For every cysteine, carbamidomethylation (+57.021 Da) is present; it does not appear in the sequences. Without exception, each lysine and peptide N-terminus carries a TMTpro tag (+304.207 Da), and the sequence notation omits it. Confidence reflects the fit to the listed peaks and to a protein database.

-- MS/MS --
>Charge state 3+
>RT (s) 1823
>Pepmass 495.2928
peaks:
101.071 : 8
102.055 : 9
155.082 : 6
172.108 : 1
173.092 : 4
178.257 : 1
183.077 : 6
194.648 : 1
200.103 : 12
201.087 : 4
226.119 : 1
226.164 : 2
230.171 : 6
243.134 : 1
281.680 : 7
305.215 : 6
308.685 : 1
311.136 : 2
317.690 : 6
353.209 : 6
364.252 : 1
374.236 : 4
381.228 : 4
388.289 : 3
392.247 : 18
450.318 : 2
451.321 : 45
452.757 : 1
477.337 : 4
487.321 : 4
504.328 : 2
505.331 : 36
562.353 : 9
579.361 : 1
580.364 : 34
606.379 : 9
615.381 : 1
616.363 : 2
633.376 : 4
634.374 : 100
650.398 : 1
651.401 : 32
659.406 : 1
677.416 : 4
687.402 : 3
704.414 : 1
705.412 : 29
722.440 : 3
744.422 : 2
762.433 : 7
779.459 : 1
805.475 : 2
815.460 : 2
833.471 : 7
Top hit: SLEAQAEK
Confidence: 0.99
PTMs: only the fixed ones
Elemental formula: C52[13C]14H112N12[15N]4O21
Calculated mass: 1482.8539 Da
Explained intensity: 89%
Precursor neutral mass: 1482.857 Da
Assignments: 451.321: y1, 226.164: y1++, 580.364: y2, 651.401: y3, 779.459: y4, 392.247: b1, 505.331: b2, 634.374: b3, 705.412: b4, 833.471: b5, 562.353: y2-H2O, 281.680: y2-H2O++, 317.690: y3-NH3++, 762.433: y4-NH3, 381.228: y4-H2O++, 487.321: b2-H2O, 616.363: b3-H2O, 687.402: b4-H2O, 815.460: b5-H2O, 364.252: a1, 477.337: a2, 606.379: a3, 677.416: a4, 805.475: a5, 172.108: int. AQ-CO, 173.092: int. EA-CO, 183.077: int. EA-H2O, 200.103: int. AQ, 201.087: int. EA, 243.134: int. LE, 101.071: immonium Q, 102.055: immonium E, 305.215: whole tag

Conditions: Organism: Mus musculus. The digestion used trypsin. Data were collected with HCD fragmentation on Orbitrap Fusion Lumos.